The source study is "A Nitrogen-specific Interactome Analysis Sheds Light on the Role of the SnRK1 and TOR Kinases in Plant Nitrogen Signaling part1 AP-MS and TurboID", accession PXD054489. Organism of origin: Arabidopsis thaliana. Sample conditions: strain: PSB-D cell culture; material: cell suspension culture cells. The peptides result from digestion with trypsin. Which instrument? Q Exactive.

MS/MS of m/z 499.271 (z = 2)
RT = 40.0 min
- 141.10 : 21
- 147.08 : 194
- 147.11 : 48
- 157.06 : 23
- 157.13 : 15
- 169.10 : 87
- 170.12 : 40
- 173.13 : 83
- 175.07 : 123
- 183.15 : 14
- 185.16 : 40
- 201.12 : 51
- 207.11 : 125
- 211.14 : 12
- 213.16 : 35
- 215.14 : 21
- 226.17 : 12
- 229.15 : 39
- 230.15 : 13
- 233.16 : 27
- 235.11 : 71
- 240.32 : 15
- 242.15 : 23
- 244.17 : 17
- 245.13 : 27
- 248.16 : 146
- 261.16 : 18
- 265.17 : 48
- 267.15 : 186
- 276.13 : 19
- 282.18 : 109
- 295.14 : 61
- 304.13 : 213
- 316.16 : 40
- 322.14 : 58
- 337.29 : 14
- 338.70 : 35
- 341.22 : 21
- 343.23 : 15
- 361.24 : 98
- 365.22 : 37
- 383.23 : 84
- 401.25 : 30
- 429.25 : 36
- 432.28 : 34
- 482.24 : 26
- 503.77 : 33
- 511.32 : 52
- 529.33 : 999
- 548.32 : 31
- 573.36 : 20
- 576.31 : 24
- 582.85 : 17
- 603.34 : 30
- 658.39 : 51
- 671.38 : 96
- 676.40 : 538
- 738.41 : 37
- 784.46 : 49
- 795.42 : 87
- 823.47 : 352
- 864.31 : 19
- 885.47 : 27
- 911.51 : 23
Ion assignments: y1 at 147.11, y2 at 248.16, y3 at 361.24, y4 at 432.28, y5 at 529.33, y5++ at 265.17, y6 at 676.40, y6++ at 338.70, y7 at 823.47, b2 at 175.07, b3 at 322.14, y2-H2O at 230.15, y3-H2O at 343.23, y5-H2O at 511.32, y6-H2O at 658.39, b2-H2O at 157.06, b3-H2O at 304.13, a2 at 147.08, int PA-CO at 141.10, int PA at 169.10, int SF-CO at 207.11, int LT at 215.14, int SF at 235.11, int FP at 245.13, int FF-CO at 267.15, int PAL at 282.18, int FF at 295.14, int FPA at 316.16, int PALT at 383.23, int FPAL at 429.25
What it could be:
1) SSFFPALTK: 99%
Molecular formula: C48H72N10O13
Cleavages seen: 7 of 8
Neutral mass: 996.527 Da
Order not fixed by the main ion series: none